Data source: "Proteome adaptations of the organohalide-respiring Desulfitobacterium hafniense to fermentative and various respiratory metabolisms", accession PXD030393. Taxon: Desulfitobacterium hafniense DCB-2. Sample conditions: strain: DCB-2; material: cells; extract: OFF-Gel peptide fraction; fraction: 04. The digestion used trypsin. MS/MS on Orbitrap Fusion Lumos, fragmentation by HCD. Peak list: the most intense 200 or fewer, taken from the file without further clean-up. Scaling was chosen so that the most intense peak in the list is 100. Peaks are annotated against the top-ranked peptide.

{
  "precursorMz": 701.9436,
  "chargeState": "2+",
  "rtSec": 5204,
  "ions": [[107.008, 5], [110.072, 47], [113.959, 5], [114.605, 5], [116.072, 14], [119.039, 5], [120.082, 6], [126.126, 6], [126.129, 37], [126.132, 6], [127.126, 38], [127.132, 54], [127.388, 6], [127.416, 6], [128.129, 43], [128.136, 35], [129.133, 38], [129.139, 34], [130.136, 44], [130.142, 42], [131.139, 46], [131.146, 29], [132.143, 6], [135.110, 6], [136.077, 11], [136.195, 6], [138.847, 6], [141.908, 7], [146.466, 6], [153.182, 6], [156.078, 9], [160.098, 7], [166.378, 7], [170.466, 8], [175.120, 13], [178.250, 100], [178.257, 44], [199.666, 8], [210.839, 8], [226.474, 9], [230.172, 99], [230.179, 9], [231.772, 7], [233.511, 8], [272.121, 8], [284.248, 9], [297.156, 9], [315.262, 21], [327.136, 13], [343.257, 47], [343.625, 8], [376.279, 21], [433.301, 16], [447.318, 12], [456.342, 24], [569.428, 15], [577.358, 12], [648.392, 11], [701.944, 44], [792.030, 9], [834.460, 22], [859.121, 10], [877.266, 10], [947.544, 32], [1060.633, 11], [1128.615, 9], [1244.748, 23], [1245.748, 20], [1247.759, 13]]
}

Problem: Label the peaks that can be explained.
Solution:
230.172: whole tag
127.132: tag reporter
343.257: b1
131.139: tag reporter
701.944: precursor 2+
130.136: tag reporter
128.129: tag reporter
130.142: tag reporter
129.133: tag reporter
127.126: tag reporter
126.129: tag reporter
128.136: tag reporter
129.139: tag reporter
947.544: y8
131.146: tag reporter
456.342: b2
834.460: y7
315.262: a1
376.279: y1
433.301: y2
569.428: b3
577.358: y4
648.392: y5
1060.633: y9
132.143: tag reporter isotope
126.126: tag reporter
126.132: tag reporter

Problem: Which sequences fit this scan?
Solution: {"[TMT6plex]-LILGEAGSGK[TMT6plex]": "high, 99%"}

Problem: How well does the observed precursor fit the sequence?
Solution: Error in ppm: +9.2 (calculated m/z 701.9371).

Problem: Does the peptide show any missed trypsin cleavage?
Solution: No.

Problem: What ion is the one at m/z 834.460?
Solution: m/z 834.460, ion y7, the last 7 residues (GEAGSGK), charge 1+.

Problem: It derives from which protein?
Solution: Uncharacterized protein (Dhaf_0837, B8FX14), residues 17 to 26.